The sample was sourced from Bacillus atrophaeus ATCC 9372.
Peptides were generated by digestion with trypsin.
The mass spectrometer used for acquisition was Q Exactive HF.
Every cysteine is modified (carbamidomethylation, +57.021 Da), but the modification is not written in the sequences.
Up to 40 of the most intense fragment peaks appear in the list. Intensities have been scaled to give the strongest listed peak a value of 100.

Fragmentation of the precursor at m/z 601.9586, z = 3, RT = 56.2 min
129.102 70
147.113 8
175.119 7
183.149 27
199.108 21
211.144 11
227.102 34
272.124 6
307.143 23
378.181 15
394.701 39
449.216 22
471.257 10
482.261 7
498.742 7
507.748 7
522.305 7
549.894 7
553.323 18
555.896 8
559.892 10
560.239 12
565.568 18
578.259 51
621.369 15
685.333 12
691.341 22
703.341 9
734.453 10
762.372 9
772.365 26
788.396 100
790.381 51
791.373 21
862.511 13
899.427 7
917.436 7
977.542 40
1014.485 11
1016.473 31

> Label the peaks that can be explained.
129.102 (y1-H2O+), 147.113 (y1+), 183.149 (PI-CO internal), 199.108 (PE-CO internal), 211.144 (PI internal), 227.102 (PE internal), 272.124 (GVD internal), 307.143 (y2+), 378.181 (y3+), 394.701 (y7++), 449.216 (y4+), 471.257 (b5+), 482.261 (PIEAA internal), 498.742 (y9-H2O++), 507.748 (y9++), 578.259 (y5+), 685.333 (b7-H2O+), 691.341 (y6+), 703.341 (b7+), 772.365 (b8-H2O+), 788.396 (y7+), 790.381 (b8+), 899.427 (y8-H2O+), 917.436 (y8+), 1014.485 (y9+), 1016.473 (b10+)

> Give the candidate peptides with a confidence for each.
KAGVDMTSPEPIEAACK - 0.99

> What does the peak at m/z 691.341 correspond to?
m/z 691.341 is labelled y6+, which refers to the last 6 residues (IEAACK), charge 1+.

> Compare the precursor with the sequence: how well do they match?
The calculated m/z is 601.9587, so the error is -0.2 ppm.